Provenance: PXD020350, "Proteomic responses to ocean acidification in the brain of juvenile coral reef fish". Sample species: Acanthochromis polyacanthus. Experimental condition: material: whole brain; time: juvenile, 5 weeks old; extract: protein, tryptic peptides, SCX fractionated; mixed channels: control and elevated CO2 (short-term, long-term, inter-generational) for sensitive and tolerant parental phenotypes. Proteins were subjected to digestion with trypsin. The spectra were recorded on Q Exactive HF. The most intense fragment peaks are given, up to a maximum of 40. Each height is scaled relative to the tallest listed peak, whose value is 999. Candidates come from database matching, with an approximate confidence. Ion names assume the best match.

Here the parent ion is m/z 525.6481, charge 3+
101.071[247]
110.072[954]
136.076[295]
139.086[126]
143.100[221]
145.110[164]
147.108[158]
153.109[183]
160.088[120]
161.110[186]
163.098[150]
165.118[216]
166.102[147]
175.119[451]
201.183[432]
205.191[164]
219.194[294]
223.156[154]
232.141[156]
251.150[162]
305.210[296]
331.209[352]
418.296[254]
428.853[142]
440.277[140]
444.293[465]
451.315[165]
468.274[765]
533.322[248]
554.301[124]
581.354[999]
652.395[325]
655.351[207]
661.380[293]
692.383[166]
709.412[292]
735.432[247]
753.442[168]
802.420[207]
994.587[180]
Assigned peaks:
581.354 b2
110.072 immonium H
468.274 b1
444.293 y4
175.119 y1
331.209 y3
652.395 b3
305.210 cleaved tag
136.076 immonium Y
709.412 y6
101.071 immonium Q
735.432 b4-H2O
994.587 b6
753.442 b4
692.383 y6-NH3
251.150 int HI
232.141 y2
223.156 int HI-CO
440.277 a1
Proposed peptide: [iTRAQ8plex]-YIATLQHIVGR
Reliability: confident, 99%
Modified residues: an iTRAQ 8-plex tag on the N-terminus; Elemental formula: C65[13C]7H119N20[15N]O18; Share of listed intensity explained: 62%; Protein: Prolyl endopeptidase (A0A3Q1GDG3); Observed mass: 1573.922 Da
Apparently also in the isolation window: [iTRAQ8plex]-IDQIFTHLER (3+, m/z 525.96): b2 533.322, y4 554.301, y5 655.351, b3 661.380, y6 802.420